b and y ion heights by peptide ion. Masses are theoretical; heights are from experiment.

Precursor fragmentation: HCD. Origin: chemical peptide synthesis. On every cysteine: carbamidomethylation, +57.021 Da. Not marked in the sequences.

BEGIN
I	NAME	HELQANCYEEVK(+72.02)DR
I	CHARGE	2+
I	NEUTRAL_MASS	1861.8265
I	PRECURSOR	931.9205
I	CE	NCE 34
Ion m/z	Int.	assignment
175.119	33	y1
267.109	100	b2
290.146	5	y2
380.193	19	b3
490.262	11	y3
508.251	17	b4
579.289	8	b5
589.330	13	y4
693.331	5	b6
718.373	12	y5
847.416	12	y6
1010.479	13	y7
END

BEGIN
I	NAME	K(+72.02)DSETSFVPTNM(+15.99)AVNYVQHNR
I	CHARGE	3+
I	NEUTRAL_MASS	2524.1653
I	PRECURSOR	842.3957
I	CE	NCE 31
Ion m/z	Int.	assignment
175.119	58	y1
213.614	5	y3^2
289.162	21	y2
316.150	100	b2
403.182	41	b3
426.221	41	y3
515.265	9	y8^2
554.279	42	y4
624.301	16	y10^2
633.273	20	b5
639.796	7	b11^2
653.348	20	y5
681.323	18	y11^2
713.314	8	b12^2
780.373	91	y13^2
798.367	7	b14^2
816.411	23	y6
829.907	35	y14^2
867.373	7	b7
930.454	81	y7
966.441	9	b8
997.481	27	y17^2
1029.522	15	y8
1100.560	25	y9
1105.518	3	y19^2
1361.638	16	y11
1559.738	29	y13
END

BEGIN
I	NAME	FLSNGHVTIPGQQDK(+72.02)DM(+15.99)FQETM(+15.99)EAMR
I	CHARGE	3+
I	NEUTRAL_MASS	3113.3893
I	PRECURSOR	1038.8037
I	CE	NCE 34
Ion m/z	Int.	assignment
175.119	76	y1
261.160	26	b2
462.235	32	b4
656.315	30	b6
755.383	62	b7
856.431	89	b8
969.515	100	b9
END

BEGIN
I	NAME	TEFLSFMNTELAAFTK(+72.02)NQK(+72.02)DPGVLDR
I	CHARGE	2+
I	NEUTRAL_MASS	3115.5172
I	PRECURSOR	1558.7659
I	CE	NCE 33
Ion m/z	Int.	assignment
175.119	14	y1
231.098	12	b2
290.146	3	y2
378.166	10	b3
403.230	6	y3
491.250	2	b4
502.298	1	y4
559.320	2	y5
578.282	1	b5
656.373	100	y6
725.350	2	b6
771.400	5	y7
856.391	1	b7
971.516	3	y8
1071.482	1	b9
1099.574	2	y9
1196.594	1	y20^2
1213.617	6	y10
1413.733	3	y11
1514.781	6	y12
1661.849	6	y13
1732.886	6	y14
1803.924	4	y15
1917.008	2	y16
END

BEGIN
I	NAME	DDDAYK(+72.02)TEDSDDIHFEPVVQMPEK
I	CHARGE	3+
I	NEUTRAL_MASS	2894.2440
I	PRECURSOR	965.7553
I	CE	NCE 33
Ion m/z	Int.	assignment
147.113	20	y1
231.061	47	b2
276.155	5	y2
346.088	100	b3
373.208	96	y3
417.125	75	b4
504.249	37	y4
580.189	11	b5
632.307	18	y5
670.837	10	y11^2
727.379	4	y12^2
731.376	12	y6
885.922	11	y15^2
927.497	48	y8
943.435	6	y16^2
1007.957	7	y17^2
1056.539	24	y9
1058.481	32	y18^2
1158.539	18	y19^2
1203.608	29	y10
1240.070	8	y20^2
1340.667	25	y11
END

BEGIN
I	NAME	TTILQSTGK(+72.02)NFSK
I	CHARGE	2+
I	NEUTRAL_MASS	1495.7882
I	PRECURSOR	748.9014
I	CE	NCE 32
Ion m/z	Int.	assignment
147.113	68	y1
203.103	86	b2
234.145	19	y2
316.187	68	b3
381.213	21	y3
429.271	17	b4
495.256	49	y4
557.329	6	b5
644.361	5	b6
695.372	2	y5
752.394	13	y6
853.441	26	y7
940.473	100	y8
1068.532	15	y9
1181.616	23	y10
1263.658	1	b11
1294.700	2	y11
1395.748	5	y12
END

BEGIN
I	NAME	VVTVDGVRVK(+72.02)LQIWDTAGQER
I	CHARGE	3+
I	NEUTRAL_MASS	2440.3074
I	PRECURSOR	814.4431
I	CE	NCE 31
Ion m/z	Int.	assignment
175.119	76	y1
199.144	3	b2
245.124	46	y4^2
300.192	25	b3
304.162	36	y2
432.220	4	y3
514.287	5	b5
560.279	25	y5
661.326	16	y6
670.377	3	b7
776.353	56	y7
886.476	6	y14^2
962.433	100	y8
1005.555	2	b18^2
1075.517	51	y9
1171.627	2	y20^2
1203.575	80	y10
1316.659	76	y11
1516.775	6	y12
1615.844	10	y13
END